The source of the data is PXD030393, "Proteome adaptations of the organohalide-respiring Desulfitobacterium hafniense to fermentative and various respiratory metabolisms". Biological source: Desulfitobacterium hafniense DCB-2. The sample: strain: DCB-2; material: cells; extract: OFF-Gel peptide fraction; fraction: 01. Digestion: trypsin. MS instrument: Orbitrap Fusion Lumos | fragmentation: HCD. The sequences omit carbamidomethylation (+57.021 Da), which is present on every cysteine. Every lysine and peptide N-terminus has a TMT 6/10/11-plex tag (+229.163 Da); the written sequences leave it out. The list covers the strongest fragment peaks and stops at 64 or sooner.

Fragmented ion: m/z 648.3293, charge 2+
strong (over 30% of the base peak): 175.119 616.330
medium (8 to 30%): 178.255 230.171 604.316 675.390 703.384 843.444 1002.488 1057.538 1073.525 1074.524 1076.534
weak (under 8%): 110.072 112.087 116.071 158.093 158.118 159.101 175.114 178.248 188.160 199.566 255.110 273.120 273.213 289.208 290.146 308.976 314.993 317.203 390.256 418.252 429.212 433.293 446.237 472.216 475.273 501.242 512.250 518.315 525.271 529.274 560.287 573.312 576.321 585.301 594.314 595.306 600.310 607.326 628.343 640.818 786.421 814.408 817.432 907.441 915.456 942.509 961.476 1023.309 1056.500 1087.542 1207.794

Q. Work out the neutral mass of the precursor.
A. Neutral mass = 2 × (m/z − 1.00728) = 1294.644 Da.

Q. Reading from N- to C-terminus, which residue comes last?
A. Arginine, R.

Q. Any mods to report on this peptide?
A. Yes, the following: oxidation on M6.

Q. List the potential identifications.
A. STGEVM[Oxidation]GVDR
Est. probability: 0.99
Lower-ranked matches: none

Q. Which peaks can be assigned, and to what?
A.
616.330: p-CH4SO++
175.119: y1
675.390: a5
604.316: b4
230.171: tag ion
703.384: b5
1057.538: b9-CH4SO
843.444: b7-CH4SO
273.120: y2-NH3
317.203: b1
915.456: y9-CH4SO
628.343: y6-CH4SO
576.321: a4
289.208: a1
446.237: y4
814.408: y8-CH4SO
158.093: y1-NH3
475.273: b3
786.421: b6-CH4SO
529.274: y5-CH4SO
907.441: b7
418.252: b2
942.509: b8-CH4SO
290.146: y2
429.212: y4-NH3
390.256: a2
112.087: R-NH3 immonium

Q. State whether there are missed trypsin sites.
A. No missed cleavages.

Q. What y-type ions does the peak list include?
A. y1, y2 and y4.

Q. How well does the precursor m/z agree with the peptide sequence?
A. The computed m/z is 648.3268; the error is therefore +3.9 ppm.